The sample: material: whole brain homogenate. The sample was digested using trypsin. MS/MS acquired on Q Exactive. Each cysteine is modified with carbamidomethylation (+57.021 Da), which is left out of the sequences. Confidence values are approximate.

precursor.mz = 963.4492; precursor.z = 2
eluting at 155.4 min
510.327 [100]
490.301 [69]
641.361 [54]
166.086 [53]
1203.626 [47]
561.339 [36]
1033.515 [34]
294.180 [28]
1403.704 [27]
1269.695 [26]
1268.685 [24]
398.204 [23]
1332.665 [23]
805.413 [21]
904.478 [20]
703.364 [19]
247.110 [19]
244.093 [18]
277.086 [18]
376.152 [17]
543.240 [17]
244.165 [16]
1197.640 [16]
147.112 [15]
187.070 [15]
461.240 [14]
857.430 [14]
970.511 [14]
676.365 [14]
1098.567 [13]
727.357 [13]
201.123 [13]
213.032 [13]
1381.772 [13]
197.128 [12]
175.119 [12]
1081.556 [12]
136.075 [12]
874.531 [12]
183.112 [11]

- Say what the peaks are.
  147.11 is y1+; 183.11 is b2-CH4SO+; 247.11 is b2+; 294.18 is y2+; 376.15 is b3+; 490.30 is y4+; 561.34 is y5+; 676.37 is y6+; 805.41 is y7+; 904.48 is y8+; 1033.52 is y9+; 1203.63 is y11+; 1332.67 is y12+; 1403.70 is y13+

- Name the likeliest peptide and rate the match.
  VM[Oxidation]EM[Oxidation]AEGIEVEDAPVFK [99%]
Probably co-isolated: DAGEGLLAVQITDPDGKPK (2+, m/z 962.50): 187.07 is b2+; 244.09 is b3+; 244.17 is y2+; 543.24 is b6+; 641.36 is y6+; 727.36 is b8+; 857.43 is y8+; 970.51 is y9+; 1197.64 is y11+; 1268.69 is y12+; 1381.77 is y13+